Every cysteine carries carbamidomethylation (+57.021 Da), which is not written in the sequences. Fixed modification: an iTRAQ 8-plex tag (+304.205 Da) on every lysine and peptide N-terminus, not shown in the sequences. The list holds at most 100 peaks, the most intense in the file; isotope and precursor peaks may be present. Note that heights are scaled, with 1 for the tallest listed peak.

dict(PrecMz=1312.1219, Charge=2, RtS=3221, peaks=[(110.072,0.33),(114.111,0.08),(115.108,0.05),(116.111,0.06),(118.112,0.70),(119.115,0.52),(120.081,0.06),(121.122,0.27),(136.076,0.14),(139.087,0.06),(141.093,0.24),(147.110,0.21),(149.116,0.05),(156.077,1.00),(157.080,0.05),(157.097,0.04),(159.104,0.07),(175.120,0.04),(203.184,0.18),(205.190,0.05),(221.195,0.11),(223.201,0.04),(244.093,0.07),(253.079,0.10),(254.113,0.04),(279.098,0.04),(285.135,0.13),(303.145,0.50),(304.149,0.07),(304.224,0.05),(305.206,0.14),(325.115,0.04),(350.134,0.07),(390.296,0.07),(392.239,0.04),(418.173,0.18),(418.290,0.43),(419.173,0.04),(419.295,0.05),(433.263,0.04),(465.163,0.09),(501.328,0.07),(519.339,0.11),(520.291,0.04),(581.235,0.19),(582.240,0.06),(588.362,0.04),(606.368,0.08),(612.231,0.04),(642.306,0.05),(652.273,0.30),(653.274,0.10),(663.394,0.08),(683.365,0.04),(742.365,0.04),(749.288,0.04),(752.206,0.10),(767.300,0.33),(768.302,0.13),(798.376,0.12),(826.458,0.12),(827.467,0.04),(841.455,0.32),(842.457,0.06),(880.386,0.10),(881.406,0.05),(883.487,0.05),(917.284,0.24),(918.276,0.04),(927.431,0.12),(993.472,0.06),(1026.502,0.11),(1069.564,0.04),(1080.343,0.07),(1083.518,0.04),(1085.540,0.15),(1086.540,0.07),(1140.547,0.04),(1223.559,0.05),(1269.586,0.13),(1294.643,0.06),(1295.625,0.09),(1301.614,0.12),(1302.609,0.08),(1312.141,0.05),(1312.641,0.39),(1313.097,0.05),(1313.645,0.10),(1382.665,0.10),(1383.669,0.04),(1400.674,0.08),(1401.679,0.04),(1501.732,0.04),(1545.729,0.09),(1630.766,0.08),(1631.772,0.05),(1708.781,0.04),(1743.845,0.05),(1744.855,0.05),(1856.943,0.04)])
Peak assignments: 156.077 -> y1 +H; 303.145 -> y2 +F; 418.173 -> y3 +D; 581.235 -> y4 +Y; 652.273 -> y5 +A; 767.300 -> y6 +D; 880.386 -> y7 +L; 993.472 -> y8 +L; 1223.559 -> y10 +TE; 418.290 -> b1 +L; 519.339 -> b2 +T; 606.368 -> b3 +S; 663.394 -> b4 +G; 826.458 -> b5 +Y; 883.487 -> b6 +G; 1085.540 -> b8 +SD; 1301.614 -> b10 +SE; 1400.674 -> b11 +V; 1501.732 -> b12 +T; 1630.766 -> b13 +E; 1743.845 -> b14 +L; 1856.943 -> b15 +L; 285.135 -> y2-H2O; 749.288 -> y6-H2O; 501.328 -> b2-H2O; 588.362 -> b3-H2O; 1382.665 -> b11-H2O; 390.296 -> a1; 279.098 -> int(YD); 350.134 -> int(DAY); 465.163 -> int(DAYD); 110.072 -> imm H; 136.076 -> imm Y; 114.111 -> reporter ion; 115.108 -> reporter ion; 116.111 -> reporter ion; 118.112 -> reporter ion; 119.115 -> reporter ion; 121.122 -> reporter ion; 157.080 -> y1 M+1; 304.149 -> y2 M+1; 419.173 -> y3 M+1; 419.295 -> b1 M+1; 582.240 -> y4 M+1; 653.274 -> y5 M+1; 768.302 -> y6 M+1; 827.467 -> b5 M+1; 1086.540 -> b8 M+1; 1302.609 -> b10 M+1; 1383.669 -> b11-H2O M+1; 1401.679 -> b11 M+1; 1631.772 -> b13 M+1; 1744.855 -> b14 M+1
Proposed peptides:
#1 LTSGYGSDSEVTELLDAYDFH	99%
Formula: C109[13C]7H171N26[15N]O42
Explained intensity: 65%
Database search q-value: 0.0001
Taxon: Penaeus vannamei

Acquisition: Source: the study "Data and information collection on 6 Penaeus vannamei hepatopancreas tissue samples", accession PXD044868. The origin of the sample is Penaeus vannamei. The sample: material: hepatopancreas; treatment: white spot syndrome virus infection; time: 12 h post infection. The proteins had been digested by trypsin. These spectra were measured on Q Exactive HF.